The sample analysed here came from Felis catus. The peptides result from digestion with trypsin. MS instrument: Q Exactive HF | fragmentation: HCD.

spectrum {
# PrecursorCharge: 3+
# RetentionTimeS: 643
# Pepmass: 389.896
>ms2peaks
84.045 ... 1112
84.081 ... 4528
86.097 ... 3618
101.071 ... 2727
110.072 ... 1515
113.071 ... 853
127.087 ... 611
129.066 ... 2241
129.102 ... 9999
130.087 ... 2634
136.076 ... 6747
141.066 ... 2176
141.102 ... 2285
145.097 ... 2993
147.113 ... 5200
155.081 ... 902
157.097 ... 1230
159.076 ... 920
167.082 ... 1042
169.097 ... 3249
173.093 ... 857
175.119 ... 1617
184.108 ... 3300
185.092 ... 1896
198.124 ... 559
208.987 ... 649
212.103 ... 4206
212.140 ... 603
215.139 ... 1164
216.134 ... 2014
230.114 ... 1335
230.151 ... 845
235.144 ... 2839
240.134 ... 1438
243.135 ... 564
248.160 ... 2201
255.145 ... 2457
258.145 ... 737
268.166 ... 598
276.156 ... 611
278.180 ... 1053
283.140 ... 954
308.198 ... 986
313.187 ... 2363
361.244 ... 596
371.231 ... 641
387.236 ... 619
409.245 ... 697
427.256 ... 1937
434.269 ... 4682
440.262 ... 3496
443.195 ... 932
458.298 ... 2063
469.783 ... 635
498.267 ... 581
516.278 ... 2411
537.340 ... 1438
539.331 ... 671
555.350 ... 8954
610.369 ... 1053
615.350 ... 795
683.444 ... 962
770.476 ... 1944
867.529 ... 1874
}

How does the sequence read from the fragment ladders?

With m/z 389.896 and charge 3+, the precursor has a neutral mass of 1166.666 Da.

y-ion series, C-terminus onward, starting at 19.018 (water plus a proton):
y1 147.113: +128.095 = K
y2 248.160: +101.047 = T
y3 361.244: +113.084 = L/I
y4 458.298: +97.054 = P
y5 555.350: +97.052 = P
y6 683.444: +128.094 = K
y7 770.476: +87.032 = S
y8 867.529: +97.053 = P
How far from the last y ion to MH+? 300.14 = an unresolved gap

In the b series, reading runs from the N-terminus and begins at a proton (1.007):
b? 129.066: +128.059 = a gap consistent with Q, or A + G
b? 230.114: +101.048 = T

Given the precursor mass, the b ion at 230.114 and the y ion at 867.529 break bonds that are 71.04 apart: A

These steps get as far as [128.059]TAPSKPPLTK, leaving the gaps open. Any L could be I.

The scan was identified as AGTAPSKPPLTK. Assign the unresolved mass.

AG weighs 128.059, for the gap of 128.059.
Whole peptide: calculated 1166.666 Da, measured 1166.666.

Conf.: secure, 99%
Peak annotations: y(1)+ = 147.11 | y(2)+ = 248.16 | y(3)+ = 361.24 | y(4)+ = 458.30 | y(5)+ = 555.35 | y(5)++ = 278.18 | y(6)+ = 683.44 | y(7)+ = 770.48 | y(8)+ = 867.53 | y(8)++ = 434.27 | y(9)++ = 469.78 | b(2)+ = 129.07 | b(3)+ = 230.11 | y(1)-H2O+ = 129.10 | y(1)-NH3+ = 130.09 | y(2)-H2O+ = 230.15 | y(5)-H2O+ = 537.34 | b(3)-H2O+ = 212.10 | b(4)-H2O+ = 283.14 | a(2)+ = 101.07 | int(PPL) = 308.20 | int(PSK) = 313.19 | int(PPLT) = 409.25 | immonium K-NH3 = 84.08 | immonium L/I = 86.10